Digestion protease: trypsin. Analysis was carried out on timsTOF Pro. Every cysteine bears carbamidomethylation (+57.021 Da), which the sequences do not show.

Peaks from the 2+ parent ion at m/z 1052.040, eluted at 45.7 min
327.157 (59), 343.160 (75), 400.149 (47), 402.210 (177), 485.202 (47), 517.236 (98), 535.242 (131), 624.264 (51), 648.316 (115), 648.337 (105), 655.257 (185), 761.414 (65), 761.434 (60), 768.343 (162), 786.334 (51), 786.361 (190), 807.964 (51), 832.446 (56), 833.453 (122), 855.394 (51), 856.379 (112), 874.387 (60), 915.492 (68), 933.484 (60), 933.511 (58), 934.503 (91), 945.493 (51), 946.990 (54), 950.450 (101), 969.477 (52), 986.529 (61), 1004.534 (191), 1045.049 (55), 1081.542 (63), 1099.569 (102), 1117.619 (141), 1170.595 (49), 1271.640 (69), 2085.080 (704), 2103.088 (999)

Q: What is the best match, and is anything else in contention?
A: NVEEGGSLSIIATALIDTGSR, probability 90%

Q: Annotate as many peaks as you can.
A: [(343.16, "b3"), (402.21, "y4-H2O"), (517.24, "y5-H2O"), (535.24, "y5"), (648.34, "y6"), (655.26, "b7-H2O"), (761.41, "y7"), (768.34, "b8-H2O"), (786.36, "b8"), (832.45, "y8"), (855.39, "b9-H2O"), (915.49, "y9-H2O"), (933.51, "y9"), (945.49, "y19++"), (986.53, "y10-H2O"), (1004.53, "y10"), (1081.54, "b11-H2O"), (1099.57, "b11"), (1117.62, "y11"), (1170.60, "b12"), (1271.64, "b13"), (2103.09, "precursor")]